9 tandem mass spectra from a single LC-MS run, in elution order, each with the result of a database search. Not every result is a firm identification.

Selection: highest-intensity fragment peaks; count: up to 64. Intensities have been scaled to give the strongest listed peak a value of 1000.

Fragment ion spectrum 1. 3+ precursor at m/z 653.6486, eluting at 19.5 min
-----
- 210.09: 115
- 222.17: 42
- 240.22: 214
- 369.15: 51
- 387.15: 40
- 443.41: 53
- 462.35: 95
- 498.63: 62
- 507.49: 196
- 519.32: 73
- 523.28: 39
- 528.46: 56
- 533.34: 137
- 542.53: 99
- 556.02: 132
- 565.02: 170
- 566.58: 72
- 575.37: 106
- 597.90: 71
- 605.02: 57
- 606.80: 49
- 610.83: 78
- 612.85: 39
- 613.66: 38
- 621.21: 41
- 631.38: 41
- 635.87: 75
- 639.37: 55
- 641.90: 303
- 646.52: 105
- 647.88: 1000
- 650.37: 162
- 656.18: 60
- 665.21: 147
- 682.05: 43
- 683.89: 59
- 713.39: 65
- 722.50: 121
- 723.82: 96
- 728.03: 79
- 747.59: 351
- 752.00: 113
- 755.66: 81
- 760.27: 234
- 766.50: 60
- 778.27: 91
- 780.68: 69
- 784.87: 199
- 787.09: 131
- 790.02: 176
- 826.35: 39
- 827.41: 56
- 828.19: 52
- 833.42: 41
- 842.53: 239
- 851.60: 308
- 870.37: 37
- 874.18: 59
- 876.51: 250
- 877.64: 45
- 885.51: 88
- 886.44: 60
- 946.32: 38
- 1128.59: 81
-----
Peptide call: EKEEDSLN[Deamidated]HETAISSLR [98%]
PTMs: deamidation on N8
Calculated monoisotopic mass: 1957.9229 Da
Source protein: Myosin-3 (myo-3, P12844)
Labelled peaks:
240.22,b(2)-H2O
369.15,b(3)-H2O
387.15,b(3)
462.35,y(4)
507.49,y(9)(2+)
533.34,b(9)-H2O(2+)
542.53,b(9)(2+)
556.02,y(10)-H2O(2+)
565.02,y(10)(2+)
575.37,y(5)
606.80,b(10)(2+)
631.38,b(5)
646.52,y(6)
647.88,prec-H2O(3+)
665.21,y(12)(2+)
683.89,b(12)-H2O(2+)
722.50,y(13)(2+)
747.59,y(7)
787.09,y(14)(2+)
827.41,b(15)-H2O(2+)
842.53,y(15)-H2O(2+)
851.60,y(15)(2+)
876.51,y(8)
877.64,y(8) isotope
946.32,b(8)
1128.59,y(10)

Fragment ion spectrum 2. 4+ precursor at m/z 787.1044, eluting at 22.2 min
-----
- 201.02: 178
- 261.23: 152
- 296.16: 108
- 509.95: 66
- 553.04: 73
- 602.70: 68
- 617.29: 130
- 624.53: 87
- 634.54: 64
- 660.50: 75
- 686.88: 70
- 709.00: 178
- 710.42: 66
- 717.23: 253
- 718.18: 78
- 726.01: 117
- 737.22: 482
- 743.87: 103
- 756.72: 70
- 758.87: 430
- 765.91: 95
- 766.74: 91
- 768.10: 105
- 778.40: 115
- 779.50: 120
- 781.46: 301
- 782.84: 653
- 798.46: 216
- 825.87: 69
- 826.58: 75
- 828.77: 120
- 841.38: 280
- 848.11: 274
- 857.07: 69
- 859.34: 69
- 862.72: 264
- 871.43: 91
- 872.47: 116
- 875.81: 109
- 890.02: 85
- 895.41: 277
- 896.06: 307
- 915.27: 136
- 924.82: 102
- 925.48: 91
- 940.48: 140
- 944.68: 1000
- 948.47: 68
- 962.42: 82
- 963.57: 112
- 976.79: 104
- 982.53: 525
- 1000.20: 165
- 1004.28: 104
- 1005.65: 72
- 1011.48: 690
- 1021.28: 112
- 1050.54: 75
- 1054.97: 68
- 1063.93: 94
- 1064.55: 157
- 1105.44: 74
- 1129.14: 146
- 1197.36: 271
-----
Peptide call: LSLFYKHESC[Carbamidomethyl]GQC[Carbamidomethyl]TPC[Carbamidomethyl]REGC[Carbamidomethyl]NWLNK with an M+1 precursor [99%]
PTMs: carbamidomethylation on C10, carbamidomethylation on C13, carbamidomethylation on C16 and carbamidomethylation on C20
Calculated monoisotopic mass: 3143.3834 Da
Source protein: NADH dehydrogenase [ubiquinone] flavoprotein 1, mitochondrial (nuo-1, Q17880)
Labelled peaks:
201.02,b(2)
261.23,y(2)
296.16,b(3)-H2O
509.95,b(8)(2+)
624.53,b(5) or b(10)-H2O(2+)
726.01,b(12)(2+)
758.87,y(12)-H2O(2+)
768.10,y(12)(2+)
798.46,y(19)(3+)
841.38,y(20)(3+)
848.11,y(13)(2+)
862.72,b(21)(3+)
871.43,b(7)-H2O
872.47,b(7)-NH3
940.48,y(15)(2+)
944.68,y(22)(3+)
962.42,b(23)(3+)
982.53,y(23)(3+)
1011.48,y(24)(3+) or y(16)-H2O(2+)
1063.93,y(17)(2+)
1105.44,b(9)
1197.36,y(19)(2+)

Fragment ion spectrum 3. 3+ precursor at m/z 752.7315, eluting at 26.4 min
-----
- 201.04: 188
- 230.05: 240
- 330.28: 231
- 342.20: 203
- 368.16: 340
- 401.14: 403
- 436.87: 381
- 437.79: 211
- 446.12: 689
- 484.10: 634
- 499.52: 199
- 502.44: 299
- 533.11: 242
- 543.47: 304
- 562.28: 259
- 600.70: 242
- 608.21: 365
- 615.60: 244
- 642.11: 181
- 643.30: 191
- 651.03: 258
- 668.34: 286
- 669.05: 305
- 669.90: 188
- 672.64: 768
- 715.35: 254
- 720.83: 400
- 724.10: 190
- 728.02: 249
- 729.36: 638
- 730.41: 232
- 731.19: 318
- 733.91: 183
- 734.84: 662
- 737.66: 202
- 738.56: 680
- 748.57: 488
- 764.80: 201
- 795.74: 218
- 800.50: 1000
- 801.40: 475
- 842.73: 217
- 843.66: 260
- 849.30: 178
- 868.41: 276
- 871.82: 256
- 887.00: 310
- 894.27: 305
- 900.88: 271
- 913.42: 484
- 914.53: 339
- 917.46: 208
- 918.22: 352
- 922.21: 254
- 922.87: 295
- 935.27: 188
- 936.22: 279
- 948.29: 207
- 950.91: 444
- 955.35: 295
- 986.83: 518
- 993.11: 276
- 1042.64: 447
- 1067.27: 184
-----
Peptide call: TQK[Carbamyl]KQVEEAEELANLNLQK [60%] or TQKK[Carbamyl]QVEEAEELANLNLQK [20%]
Labelled peaks for the first candidate:
201.04,b(3)(2+)
230.05,b(2)
401.14,b(3)
502.44,y(4)
543.47,b(9)(2+)
608.21,b(10)(2+)
672.64,b(11)(2+)
729.36,y(6)
730.41,y(6) isotope
764.80,b(13)(2+)
800.50,y(7) or y(14)(2+)
868.41,b(7)-NH3
913.42,y(8)
914.53,y(8) isotope
935.27,b(16)(2+)
1042.64,y(9)

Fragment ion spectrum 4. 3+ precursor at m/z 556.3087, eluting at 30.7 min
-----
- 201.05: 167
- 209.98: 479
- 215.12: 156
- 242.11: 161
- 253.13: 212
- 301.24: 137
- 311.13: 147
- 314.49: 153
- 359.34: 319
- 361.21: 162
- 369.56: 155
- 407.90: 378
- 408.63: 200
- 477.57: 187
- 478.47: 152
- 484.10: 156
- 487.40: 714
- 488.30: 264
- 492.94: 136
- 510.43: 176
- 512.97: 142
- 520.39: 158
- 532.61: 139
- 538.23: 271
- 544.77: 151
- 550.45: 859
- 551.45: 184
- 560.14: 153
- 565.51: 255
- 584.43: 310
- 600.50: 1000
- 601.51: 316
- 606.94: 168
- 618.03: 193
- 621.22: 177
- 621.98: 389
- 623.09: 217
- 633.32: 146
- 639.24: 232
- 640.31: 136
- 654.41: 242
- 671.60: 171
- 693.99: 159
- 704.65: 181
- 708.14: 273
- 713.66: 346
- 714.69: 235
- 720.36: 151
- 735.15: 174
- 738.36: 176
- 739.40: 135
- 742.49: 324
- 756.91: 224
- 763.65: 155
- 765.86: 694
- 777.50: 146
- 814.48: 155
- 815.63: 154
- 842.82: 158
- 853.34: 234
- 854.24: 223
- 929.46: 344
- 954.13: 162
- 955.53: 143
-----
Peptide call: HN[Deamidated]GDLTVDTIIKIAR [98%]
PTMs: deamidation on N2
Calculated monoisotopic mass: 1665.9050 Da
Source protein: Large ribosomal subunit protein uL11 (rpl-12, P61866)
Labelled peaks:
253.13,b(2)
359.34,y(3)
407.90,y(7)(2+)
487.40,y(4)
488.30,y(4) isotope
538.23,b(5)
550.45,prec-H2O(3+)
565.51,y(10)(2+)
600.50,y(5)
601.51,y(5) isotope
621.98,y(11)(2+)
639.24,b(6)
708.14,y(13)(2+)
713.66,y(6)
738.36,b(7)
765.86,y(14)(2+)
814.48,y(7)
853.34,b(8)
929.46,y(8)

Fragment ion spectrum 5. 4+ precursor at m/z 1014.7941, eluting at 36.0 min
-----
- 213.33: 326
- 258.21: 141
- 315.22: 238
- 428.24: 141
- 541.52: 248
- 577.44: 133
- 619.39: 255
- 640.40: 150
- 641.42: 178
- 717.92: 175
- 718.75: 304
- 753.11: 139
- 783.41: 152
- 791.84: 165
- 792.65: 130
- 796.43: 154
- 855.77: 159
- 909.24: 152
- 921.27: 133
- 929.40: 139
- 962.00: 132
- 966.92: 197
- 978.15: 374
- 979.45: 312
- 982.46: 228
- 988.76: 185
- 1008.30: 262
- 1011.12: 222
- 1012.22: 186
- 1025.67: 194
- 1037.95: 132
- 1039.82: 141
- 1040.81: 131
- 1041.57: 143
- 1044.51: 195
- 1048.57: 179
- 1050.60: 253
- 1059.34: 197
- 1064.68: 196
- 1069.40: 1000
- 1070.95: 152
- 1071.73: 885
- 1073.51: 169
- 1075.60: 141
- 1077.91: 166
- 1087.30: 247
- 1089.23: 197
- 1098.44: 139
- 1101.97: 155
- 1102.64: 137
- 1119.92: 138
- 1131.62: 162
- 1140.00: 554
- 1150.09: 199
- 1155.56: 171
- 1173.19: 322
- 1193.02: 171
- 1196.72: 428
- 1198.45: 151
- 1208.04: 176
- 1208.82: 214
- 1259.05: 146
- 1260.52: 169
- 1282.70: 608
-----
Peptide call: LVAGEAVLVGVNVDHDTLVQAGSTQFPLAQNQPAKATPAK with an M+1 precursor [80%]
Labelled peaks:
213.33,b(2)
315.22,y(3)
541.52,b(6)
577.44,y(11)(2+)
640.40,b(7)
718.75,y(21)(3+)
783.41,y(8)
855.77,y(16)(2+) or y(25)-H2O(3+)
978.15,y(19)(2+)
1025.67,y(10)
1077.91,y(21)(2+)
1101.97,y(32)(3+)

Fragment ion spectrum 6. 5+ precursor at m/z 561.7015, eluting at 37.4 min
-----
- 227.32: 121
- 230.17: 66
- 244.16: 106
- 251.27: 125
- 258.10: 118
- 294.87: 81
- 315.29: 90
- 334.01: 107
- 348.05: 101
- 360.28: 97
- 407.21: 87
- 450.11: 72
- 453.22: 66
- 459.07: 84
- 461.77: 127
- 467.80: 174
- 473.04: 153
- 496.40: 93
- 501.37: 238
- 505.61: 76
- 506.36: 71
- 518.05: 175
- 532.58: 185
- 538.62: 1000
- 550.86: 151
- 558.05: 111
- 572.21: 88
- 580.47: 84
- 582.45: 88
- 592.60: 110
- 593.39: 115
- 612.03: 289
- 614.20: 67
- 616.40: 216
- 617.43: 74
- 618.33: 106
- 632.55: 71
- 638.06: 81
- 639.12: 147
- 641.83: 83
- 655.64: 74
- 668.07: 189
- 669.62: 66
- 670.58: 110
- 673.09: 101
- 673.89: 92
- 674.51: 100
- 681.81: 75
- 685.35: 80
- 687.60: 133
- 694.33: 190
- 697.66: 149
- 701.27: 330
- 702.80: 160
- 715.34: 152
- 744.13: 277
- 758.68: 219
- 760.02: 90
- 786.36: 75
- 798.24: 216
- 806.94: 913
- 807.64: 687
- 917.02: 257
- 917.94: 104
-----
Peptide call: IIEPYVAWGYPN[Deamidated]NKTIHDLLYKR [55%] or IIEPYVAWGYPNN[Deamidated]KTIHDLLYKR [35%]
Source protein: Large ribosomal subunit protein uL30 (rpl-7, O01802)
Labelled peaks for the first candidate:
227.32,b(2)
453.22,b(4)
473.04,y(7)(2+)
538.62,y(13)(3+)
616.40,b(5)
617.43,b(5) isotope
674.51,y(5)-H2O
701.27,y(11)(2+)
702.80,b(12)(2+)
715.34,b(6)
758.68,y(12)(2+)
760.02,b(13)(2+)
786.36,b(7)
806.94,y(13)(2+)
807.64,y(6)
917.02,y(15)(2+)

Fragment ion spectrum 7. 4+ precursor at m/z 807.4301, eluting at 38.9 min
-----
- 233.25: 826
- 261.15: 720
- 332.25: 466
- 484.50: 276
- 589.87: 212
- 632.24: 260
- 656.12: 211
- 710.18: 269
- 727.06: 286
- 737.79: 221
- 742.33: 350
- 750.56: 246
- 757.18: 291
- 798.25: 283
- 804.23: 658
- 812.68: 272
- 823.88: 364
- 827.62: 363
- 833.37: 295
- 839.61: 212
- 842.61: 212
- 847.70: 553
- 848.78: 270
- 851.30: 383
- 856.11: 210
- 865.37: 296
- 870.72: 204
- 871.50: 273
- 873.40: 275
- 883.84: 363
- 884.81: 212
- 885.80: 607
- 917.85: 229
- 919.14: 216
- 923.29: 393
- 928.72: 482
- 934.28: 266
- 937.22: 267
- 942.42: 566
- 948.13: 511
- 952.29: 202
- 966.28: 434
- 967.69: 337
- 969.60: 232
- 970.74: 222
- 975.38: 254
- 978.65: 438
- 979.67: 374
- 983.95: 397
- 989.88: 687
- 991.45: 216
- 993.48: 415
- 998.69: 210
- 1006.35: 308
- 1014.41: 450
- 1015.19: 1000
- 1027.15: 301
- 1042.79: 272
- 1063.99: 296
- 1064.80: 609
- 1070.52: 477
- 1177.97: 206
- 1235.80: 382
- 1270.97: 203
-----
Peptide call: FLAAGLNADNLVATYQK[Carbamyl]VHSAIRADASPAAK [30%]
Labelled peaks:
233.25,a(2)
261.15,b(2)
332.25,b(3)
823.88,y(23)(3+)
833.37,b(23)(3+)
873.40,b(9)
885.80,y(25)(3+)
919.14,b(26)(3+)
923.29,y(26)(3+)
928.72,y(17)(2+)
942.42,y(27)(3+)
948.13,b(27)(3+)
989.88,y(29)(3+)
1014.41,y(19)(2+)
1063.99,y(20)(2+)
1070.52,y(11)
1177.97,y(22)(2+)
1270.97,y(24)(2+)

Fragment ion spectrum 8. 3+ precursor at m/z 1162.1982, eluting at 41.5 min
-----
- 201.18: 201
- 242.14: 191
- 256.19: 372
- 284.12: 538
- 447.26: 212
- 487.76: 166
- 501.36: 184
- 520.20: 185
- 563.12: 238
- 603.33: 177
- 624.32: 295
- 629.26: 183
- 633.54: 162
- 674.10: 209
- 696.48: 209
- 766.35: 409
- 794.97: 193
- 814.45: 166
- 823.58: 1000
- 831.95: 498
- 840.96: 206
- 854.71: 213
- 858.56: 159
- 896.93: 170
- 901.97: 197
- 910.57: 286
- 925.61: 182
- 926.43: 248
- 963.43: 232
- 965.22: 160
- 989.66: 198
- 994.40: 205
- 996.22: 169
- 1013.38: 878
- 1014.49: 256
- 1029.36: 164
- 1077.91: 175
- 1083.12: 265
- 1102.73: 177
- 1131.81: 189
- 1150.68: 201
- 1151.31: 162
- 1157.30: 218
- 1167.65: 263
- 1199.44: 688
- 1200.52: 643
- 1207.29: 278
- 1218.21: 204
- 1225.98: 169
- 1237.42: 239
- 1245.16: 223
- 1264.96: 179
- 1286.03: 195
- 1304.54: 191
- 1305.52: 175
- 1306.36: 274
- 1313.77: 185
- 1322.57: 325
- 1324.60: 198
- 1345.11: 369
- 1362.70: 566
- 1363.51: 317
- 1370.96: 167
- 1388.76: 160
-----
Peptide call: SLSSYMYSNKYLGTTAAPWYWSC[Carbamidomethyl]YGNSGLR with an M+1 precursor [90%]
PTMs: carbamidomethylation on C23
Calculated monoisotopic mass: 3482.5700 Da
Source protein: Uncharacterized protein (CELE_ZK1058.9, C9IY21)
Labelled peaks:
201.18,b(2)
520.20,b(5)-H2O
603.33,y(6)
766.35,y(7)
823.58,y(13)(2+)
926.43,y(8)
1013.38,y(9)
1014.49,y(9) isotope
1199.44,y(10)
1200.52,y(10) isotope
1225.98,y(21)(2+)
1324.60,b(11)
1362.70,y(11)
1363.51,y(11) isotope

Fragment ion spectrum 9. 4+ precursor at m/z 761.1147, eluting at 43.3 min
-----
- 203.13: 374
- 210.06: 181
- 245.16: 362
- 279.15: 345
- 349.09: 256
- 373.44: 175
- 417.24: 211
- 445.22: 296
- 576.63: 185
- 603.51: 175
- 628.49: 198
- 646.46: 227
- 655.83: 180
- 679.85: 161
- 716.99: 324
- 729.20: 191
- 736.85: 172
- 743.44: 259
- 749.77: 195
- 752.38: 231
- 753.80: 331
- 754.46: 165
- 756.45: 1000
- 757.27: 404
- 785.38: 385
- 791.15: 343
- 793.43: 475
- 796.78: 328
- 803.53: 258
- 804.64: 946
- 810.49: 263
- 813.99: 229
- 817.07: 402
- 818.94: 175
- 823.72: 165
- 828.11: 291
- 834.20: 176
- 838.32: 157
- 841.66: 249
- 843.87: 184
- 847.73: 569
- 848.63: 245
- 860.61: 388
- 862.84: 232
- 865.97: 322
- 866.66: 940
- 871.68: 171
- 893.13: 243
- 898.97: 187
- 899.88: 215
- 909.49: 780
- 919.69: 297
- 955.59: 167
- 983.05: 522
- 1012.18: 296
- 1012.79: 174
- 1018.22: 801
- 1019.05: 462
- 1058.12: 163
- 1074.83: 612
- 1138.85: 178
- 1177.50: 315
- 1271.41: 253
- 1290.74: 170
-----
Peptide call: QGYIMATQIGQIMHGMEQDFDEKTLR with an M+1 precursor [70%]
Labelled peaks:
349.09,b(3)
445.22,b(4)-NH3
646.46,y(5)
716.99,y(18)(3+)
743.44,y(6)-H2O
756.45,prec-H2O(4+)
793.43,y(20)(3+)
803.53,y(13)(2+)
817.07,y(21)(3+)
860.61,y(22)(3+)
1018.22,y(17)(2+)
1058.12,b(19)-H2O(2+)
1074.83,y(18)(2+)
1138.85,y(19)(2+)

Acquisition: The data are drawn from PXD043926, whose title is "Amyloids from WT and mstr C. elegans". Derived from Caenorhabditis elegans. The study profiles the amyloid proteome of Caenorhabditis elegans, comparing wild-type (N2) worms with an mstr strain. Amyloids were enriched from young adult worms and analysed by bottom-up proteomics. The sample: strain: N2; genotype: wild type; material: whole worms; time: young adult; extract: amyloid enrichment (water-recovered, NaCl-precipitated insoluble fraction). Digestion was done with trypsin. Instrument used: Orbitrap Fusion Lumos. Fragmentation used: HCD. Fragment tolerance: 0.5 m/z.